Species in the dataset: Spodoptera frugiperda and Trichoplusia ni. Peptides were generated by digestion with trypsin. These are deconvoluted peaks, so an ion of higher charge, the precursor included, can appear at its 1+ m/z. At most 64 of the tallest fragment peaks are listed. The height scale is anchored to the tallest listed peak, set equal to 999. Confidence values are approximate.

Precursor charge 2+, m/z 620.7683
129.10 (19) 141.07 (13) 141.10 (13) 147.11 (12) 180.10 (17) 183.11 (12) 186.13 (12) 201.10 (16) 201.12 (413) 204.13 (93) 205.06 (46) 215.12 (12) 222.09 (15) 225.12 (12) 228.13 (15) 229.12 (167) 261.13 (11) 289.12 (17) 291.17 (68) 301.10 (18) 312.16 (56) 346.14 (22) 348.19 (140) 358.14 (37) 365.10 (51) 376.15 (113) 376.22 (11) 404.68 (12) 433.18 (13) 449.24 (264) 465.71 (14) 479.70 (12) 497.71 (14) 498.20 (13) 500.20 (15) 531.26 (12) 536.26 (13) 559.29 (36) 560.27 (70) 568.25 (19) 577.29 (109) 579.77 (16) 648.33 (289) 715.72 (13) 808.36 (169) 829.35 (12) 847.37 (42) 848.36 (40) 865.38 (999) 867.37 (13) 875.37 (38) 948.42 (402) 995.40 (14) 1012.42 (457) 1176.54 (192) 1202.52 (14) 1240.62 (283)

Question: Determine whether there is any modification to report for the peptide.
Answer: Yes. On the peptide: oxidation on M3 and carbamidomethylation on C5.

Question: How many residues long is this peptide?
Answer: It has 12 residues.

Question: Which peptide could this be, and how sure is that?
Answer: DLM(+15.99)GC(+57.02)AQTGSGK (0.99)

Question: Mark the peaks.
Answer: y1-H2O = 129.10; y1 = 147.11; y2-H2O = 186.13; a2 = 201.12; y2 = 204.13; M(+15.99)G internal = 205.06; b2 = 229.12; LM(+15.99) internal = 261.13; y3 = 291.17; b3-CH4SO = 312.16; y4 = 348.19; b3-H2O = 358.14; M(+15.99)GC(+57.02) internal = 365.10; b3 = 376.15; y8^2 = 404.68; b4 = 433.18; y5 = 449.24; y10-H2O^2 = 497.71; y10-NH3^2 = 498.20; y6-H2O = 559.29; y6-NH3 = 560.27; y6 = 577.29; y7 = 648.33; y8 = 808.36; b8-CH4SO = 829.35; y9-H2O = 847.37; y9-NH3 = 848.36; y9 = 865.38; y10-CH4SO = 948.42; y10-NH3 = 995.40; y10 = 1012.42